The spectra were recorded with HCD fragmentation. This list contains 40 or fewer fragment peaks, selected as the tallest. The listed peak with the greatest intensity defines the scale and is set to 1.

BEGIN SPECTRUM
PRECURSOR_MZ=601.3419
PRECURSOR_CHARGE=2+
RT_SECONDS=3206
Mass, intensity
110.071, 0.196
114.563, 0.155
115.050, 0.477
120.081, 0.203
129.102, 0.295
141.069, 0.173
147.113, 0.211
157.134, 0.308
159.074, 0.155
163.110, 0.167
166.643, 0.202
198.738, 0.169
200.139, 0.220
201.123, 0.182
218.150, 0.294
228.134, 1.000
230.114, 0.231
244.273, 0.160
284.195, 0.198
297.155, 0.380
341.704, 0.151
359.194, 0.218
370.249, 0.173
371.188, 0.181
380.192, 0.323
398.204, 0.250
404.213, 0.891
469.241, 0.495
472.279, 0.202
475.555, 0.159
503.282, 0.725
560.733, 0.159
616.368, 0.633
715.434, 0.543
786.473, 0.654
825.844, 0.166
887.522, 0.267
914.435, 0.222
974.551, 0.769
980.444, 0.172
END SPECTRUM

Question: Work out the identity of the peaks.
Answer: 115.05: b1, 129.10: y1-H2O, 147.11: y1, 200.14: a2, 201.12: y2-NH3, 218.15: y2, 228.13: b2, 284.20: internal AVL, 297.16: b3-H2O, 359.19: internal STAV, 398.20: b4-H2O, 404.21: y4, 469.24: b5-H2O, 503.28: y5, 616.37: y6, 715.43: y7, 786.47: y8, 887.52: y9, 974.55: y10

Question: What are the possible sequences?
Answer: (+43.01)-ALSTAVLVGEAK
Estimated confidence: high